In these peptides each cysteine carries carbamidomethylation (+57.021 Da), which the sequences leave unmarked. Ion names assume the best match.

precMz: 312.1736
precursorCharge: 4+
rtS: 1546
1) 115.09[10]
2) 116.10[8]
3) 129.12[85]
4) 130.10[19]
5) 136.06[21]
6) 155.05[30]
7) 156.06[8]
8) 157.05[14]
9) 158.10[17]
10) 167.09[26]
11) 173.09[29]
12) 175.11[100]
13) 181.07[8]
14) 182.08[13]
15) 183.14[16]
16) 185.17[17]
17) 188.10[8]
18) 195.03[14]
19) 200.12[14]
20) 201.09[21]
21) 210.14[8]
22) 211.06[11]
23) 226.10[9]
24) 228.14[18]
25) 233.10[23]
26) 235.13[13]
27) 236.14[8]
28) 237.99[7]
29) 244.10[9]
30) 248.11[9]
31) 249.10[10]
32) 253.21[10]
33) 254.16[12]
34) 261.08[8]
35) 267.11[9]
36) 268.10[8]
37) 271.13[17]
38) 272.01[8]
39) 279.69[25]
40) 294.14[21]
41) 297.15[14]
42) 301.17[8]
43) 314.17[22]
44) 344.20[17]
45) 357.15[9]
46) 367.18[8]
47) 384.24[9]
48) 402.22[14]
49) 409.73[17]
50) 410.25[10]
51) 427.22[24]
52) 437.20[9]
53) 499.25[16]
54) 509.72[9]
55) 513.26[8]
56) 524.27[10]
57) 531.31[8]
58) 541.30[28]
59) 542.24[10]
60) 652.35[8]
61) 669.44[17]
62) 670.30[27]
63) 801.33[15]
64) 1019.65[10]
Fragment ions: 175.11 = y1+; 344.20 = y5++; 409.73 = y6++; 509.72 = y8++; 228.14 = b2+; 158.10 = y1-NH3+; 314.17 = y2-NH3+; 210.14 = b2-H2O+; 211.06 = b2-NH3+; 200.12 = a2+; 271.13 = a3+ or b5-H2O++; 541.30 = y4-NH3+ or b5-H2O+
Proposed sequence: VKAEMENLRR
Est. probability: 0.98
Alternatives: none found
Elemental formula: C51H92N18O16S; Theoretical neutral mass: 1244.6659 Da; Precursor error: -0.5 ppm; Explained intensity: 27%; Bond coverage: 4 of 9; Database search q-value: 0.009; Protein: Protein GrpE (grpE, Q7ABI1); Position in protein: 65-74; Organism: Escherichia coli

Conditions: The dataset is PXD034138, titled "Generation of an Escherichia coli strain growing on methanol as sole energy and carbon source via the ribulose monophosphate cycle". Sample: Escherichia coli. The sample: material: cells. The sample was digested using trypsin. Spectrometer: Orbitrap Fusion Lumos. MS2 resolution: low (0.5 m/z tolerance).